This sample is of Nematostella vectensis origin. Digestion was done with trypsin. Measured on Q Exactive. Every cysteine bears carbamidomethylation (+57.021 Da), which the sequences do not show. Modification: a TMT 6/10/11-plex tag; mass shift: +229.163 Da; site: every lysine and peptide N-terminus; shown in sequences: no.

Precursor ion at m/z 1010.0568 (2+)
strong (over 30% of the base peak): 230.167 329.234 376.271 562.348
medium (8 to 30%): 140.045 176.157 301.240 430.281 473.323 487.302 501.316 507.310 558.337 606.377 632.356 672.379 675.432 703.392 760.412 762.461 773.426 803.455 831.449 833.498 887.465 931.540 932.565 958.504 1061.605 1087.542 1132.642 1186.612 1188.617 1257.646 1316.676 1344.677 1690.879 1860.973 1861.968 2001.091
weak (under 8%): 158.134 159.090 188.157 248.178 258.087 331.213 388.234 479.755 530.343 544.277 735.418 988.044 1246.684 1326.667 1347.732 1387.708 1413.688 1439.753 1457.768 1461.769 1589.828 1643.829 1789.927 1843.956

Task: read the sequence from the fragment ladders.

Precursor: m/z 1010.0568; charge: 2+; neutral mass: 2018.099 Da.

y ions, from the C-terminus, starting at water plus a proton (19.018):
y1 376.271: +357.253 = K(+229.16)
y2 562.348: +186.077 = W
y3 675.432: +113.084 = L/I
y4 762.461: +87.029 = S
y5 833.498: +71.037 = A
y6 932.565: +99.067 = V
y7 1061.605: +129.040 = E
y8 1132.642: +71.037 = A
y9 1246.684: +114.042 = N
y10 1347.732: +101.048 = T
y11 1461.769: +114.037 = N
y(n) 1589.828: +128.059 = a mass that would fit Q, or A + G
y(n) 1690.879: +101.051 = T
Final y -> MH+: 328.23 = V with the terminal +229.16

b ladder, starting at 1.007 for a proton, read from the N-terminus:
b1 329.234: +328.227 = V with the terminal +229.16
b2 430.281: +101.047 = T
b3 487.302: +57.021 = G
b4 558.337: +71.035 = A
b5 672.379: +114.042 = N
b6 773.426: +101.047 = T
b7 887.465: +114.039 = N
b8 958.504: +71.039 = A
b9 1087.542: +129.038 = E
b10 1186.612: +99.070 = V
b11 1257.646: +71.034 = A
b12 1344.677: +87.031 = S
b13 1457.768: +113.091 = L/I
b14 1643.829: +186.061 = W
Step from the final b ion to the whole peptide (MH+ - H2O): 357.27 = K(+229.16)

The peptide comes out as VTGANTNAEVASLWK, calculated mass 2018.120 Da. These steps cannot tell L from I.

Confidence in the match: high
Peak labels: 230.167 cleaved tag, 376.271 y1, 562.348 y2, 329.234 b1, 1087.542 b9, 833.498 y5, 301.240 a1, 762.461 y4, 932.565 y6, 430.281 b2, 558.337 b4, 672.379 b5, 887.465 b7, 1186.612 b10, 487.302 b3, 1690.879 y14, 958.504 b8, 1257.646 b11, 675.432 y3, 1061.605 y7, 1344.677 b12, 1316.676 a12, 1132.642 y8, 773.426 b6, 1457.768 b13, 1246.684 y9, 1589.828 y13, 1461.769 y11, 530.343 a4, 1347.732 y10, 1326.667 b12-H2O, 1643.829 b14, 1439.753 b13-H2O, 159.090 W immonium